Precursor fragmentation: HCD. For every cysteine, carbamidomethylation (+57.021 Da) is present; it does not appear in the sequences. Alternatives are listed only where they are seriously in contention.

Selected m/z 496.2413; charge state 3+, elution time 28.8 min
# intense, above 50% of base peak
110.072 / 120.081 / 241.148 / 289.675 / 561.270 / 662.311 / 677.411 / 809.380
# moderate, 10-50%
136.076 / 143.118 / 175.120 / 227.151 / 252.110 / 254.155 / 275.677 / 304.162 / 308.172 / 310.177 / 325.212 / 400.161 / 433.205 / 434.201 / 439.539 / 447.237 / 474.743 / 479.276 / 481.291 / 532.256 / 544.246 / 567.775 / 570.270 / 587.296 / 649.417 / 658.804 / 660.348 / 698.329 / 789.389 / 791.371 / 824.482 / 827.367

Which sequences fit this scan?
GLHFDQEVNHYK, probability 0.99

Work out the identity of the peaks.
Imm-F at 120.081 | Imm-H at 110.072 | y5 at 660.348 | b3 at 308.172 | y2 at 310.177 | y4-NH3 at 544.246 | a2 at 143.118 | b7 at 827.367 | b5 at 570.270 | b6 at 698.329 | y3 at 447.237 | y10³⁺ at 439.539 | y6 at 789.389 | y10²⁺ at 658.804 | internal HFD at 400.161 | Imm-Y at 136.076